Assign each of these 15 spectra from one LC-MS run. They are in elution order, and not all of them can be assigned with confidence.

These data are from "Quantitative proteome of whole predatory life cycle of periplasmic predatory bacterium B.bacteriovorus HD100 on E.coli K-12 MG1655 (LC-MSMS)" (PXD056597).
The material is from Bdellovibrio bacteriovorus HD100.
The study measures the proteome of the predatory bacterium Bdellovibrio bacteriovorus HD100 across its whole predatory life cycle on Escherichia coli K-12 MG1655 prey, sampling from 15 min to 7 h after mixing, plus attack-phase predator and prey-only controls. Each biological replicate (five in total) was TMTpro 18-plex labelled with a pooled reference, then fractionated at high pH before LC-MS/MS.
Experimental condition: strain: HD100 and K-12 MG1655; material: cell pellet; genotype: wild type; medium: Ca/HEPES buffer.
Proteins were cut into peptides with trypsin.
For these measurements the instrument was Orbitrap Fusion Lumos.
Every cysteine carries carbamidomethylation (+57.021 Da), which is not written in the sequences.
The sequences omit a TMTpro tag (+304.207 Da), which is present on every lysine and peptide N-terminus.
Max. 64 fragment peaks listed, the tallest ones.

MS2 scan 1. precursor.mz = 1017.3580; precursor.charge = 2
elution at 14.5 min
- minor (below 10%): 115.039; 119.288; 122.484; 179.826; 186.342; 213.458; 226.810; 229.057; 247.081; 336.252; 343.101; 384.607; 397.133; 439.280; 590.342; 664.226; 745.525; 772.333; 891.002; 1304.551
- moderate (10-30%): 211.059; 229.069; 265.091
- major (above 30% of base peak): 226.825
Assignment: none found

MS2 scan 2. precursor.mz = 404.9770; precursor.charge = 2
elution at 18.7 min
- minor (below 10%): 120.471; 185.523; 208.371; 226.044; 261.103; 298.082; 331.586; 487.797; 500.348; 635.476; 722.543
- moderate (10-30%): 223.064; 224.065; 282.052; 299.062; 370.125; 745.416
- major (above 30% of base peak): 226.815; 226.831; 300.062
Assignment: none found

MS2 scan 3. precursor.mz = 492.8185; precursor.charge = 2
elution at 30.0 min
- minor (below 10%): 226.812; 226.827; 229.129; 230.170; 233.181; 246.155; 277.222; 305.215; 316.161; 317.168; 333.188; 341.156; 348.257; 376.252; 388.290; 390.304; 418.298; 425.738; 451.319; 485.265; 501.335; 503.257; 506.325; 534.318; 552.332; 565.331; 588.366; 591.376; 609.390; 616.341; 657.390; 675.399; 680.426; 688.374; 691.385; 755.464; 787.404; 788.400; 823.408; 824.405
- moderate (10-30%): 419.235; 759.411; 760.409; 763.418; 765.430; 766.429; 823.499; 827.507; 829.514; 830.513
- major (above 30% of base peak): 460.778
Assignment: unassigned

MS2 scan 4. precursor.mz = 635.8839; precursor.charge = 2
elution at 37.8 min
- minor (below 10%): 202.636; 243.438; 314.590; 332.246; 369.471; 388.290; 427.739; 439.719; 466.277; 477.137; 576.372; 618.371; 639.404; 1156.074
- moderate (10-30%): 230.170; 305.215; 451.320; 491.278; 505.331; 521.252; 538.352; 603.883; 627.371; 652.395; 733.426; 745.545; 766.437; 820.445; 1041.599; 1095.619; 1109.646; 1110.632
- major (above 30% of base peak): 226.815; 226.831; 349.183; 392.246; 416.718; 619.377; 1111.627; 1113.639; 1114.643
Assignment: no peptide assigned

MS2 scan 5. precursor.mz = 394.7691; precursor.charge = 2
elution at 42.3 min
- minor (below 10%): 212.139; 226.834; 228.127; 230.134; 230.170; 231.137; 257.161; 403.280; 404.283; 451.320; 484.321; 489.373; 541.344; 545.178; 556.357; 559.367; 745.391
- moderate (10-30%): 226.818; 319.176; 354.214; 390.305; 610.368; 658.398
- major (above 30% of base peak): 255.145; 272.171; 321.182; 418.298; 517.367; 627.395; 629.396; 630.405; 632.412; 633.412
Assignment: unknown

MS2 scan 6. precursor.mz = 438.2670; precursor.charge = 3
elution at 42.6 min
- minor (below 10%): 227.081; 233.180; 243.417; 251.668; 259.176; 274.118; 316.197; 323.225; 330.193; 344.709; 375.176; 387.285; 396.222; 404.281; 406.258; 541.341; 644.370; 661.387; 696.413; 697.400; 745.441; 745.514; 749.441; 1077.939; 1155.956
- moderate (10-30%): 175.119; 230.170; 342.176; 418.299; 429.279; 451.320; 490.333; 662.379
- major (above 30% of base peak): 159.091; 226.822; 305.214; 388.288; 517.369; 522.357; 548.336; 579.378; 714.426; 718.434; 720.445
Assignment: no peptide assigned

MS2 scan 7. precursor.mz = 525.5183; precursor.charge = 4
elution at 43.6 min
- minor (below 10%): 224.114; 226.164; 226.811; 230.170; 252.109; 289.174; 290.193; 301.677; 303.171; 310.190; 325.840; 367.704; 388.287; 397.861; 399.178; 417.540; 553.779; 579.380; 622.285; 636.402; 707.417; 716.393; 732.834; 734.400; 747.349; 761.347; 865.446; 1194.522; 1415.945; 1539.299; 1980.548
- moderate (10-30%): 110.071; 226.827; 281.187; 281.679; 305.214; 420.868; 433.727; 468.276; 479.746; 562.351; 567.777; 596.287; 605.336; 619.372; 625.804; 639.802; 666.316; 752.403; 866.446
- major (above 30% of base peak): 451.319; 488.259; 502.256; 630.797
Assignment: unknown

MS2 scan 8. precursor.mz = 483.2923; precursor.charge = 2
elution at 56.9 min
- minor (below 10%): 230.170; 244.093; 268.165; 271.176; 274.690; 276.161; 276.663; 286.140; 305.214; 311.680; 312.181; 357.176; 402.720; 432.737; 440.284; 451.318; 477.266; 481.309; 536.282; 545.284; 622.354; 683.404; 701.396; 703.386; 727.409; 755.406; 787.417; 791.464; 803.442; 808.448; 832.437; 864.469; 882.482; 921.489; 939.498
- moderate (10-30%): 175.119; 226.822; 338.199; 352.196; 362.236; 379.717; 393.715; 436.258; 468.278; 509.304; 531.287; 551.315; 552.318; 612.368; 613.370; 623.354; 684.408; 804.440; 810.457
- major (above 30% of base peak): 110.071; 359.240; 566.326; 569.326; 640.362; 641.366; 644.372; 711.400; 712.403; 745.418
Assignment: no peptide assigned

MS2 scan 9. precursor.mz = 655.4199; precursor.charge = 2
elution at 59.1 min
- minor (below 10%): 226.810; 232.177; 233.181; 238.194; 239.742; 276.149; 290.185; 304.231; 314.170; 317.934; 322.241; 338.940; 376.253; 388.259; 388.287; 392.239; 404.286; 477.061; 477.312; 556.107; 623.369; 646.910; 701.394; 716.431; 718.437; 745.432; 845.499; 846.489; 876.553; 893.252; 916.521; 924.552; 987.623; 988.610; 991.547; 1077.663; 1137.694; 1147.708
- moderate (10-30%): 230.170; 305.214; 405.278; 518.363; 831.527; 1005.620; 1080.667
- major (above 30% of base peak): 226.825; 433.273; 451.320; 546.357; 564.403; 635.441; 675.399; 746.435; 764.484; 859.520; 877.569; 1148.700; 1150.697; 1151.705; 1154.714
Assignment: AAVEALK (confidence 50%)
Peak assignments: 451.320 y(1), 675.399 b(4), 746.435 b(5), 635.441 y(3), 859.520 b(6), 564.403 y(2), 546.357 b(3), 764.484 y(4), 305.214 cleaved tag, 831.527 a(6), 518.363 a(3), 646.910 prec-NH3 2+, 718.437 a(5), 314.170 int. EAL, 376.253 b(1)

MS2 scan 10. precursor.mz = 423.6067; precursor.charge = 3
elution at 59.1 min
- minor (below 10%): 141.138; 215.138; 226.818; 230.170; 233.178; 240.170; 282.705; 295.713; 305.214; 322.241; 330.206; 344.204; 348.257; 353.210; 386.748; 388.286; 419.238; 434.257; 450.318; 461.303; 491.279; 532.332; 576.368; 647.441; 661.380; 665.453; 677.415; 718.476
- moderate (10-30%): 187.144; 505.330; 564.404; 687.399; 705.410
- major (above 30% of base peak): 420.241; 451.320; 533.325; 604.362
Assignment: none found

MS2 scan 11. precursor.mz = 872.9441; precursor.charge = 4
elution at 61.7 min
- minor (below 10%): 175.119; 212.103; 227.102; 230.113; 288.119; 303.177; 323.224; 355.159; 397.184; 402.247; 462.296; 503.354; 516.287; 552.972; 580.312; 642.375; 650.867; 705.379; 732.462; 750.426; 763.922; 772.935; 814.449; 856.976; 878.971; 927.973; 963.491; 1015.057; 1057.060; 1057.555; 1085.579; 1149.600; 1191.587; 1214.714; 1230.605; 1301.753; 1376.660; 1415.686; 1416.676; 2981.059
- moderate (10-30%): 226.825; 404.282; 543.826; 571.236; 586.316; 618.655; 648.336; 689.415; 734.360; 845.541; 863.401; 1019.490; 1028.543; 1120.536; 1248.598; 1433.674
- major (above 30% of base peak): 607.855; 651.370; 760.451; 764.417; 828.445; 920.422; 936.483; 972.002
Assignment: none found

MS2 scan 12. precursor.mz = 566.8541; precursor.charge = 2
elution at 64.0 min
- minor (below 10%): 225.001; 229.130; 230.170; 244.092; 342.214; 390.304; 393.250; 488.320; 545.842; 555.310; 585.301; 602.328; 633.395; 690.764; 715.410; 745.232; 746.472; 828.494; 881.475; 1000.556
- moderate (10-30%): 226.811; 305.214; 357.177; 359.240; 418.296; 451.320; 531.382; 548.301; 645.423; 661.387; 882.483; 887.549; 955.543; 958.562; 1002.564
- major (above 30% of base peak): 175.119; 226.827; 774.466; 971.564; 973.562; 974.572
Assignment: LINEIAR (confidence 90%)
Peak assignments: 774.466 b(4), 175.119 y(1), 645.423 b(3), 418.296 b(1), 359.240 y(3), 531.382 b(2), 305.214 cleaved tag, 357.177 int. INE, 887.549 b(5), 715.410 y(6), 585.301 y(5)-NH3, 746.472 a(4), 390.304 a(1), 602.328 y(5), 229.130 y(2)-NH3, 342.214 y(3)-NH3

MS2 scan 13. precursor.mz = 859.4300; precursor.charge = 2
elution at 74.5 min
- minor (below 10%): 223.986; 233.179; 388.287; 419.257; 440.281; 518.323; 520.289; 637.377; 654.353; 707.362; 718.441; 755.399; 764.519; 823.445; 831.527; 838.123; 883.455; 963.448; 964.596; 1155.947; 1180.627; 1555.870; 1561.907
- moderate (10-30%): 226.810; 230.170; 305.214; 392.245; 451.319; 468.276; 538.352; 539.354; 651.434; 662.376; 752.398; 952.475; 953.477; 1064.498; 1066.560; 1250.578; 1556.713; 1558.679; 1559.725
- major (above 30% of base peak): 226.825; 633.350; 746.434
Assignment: YWTAGMELASER (confidence 80%)
Peak assignments: 1250.578 y(11), 468.276 b(1), 305.214 cleaved tag, 1064.498 y(10), 654.353 b(2), 755.399 b(3), 883.455 b(5), 963.448 y(9), 440.281 a(1)

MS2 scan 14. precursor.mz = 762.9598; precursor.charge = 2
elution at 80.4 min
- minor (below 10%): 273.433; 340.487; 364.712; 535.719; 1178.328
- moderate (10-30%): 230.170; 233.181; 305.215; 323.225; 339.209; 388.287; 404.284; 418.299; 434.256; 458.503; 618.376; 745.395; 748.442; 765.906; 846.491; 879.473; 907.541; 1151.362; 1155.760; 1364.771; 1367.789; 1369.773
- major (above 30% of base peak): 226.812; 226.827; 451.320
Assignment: unassigned

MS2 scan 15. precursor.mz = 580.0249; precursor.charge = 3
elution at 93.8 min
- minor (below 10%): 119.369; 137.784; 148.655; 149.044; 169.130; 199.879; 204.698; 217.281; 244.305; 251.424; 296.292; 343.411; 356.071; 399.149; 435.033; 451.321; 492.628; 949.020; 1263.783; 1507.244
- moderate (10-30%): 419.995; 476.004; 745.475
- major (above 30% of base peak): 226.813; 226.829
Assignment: no peptide assigned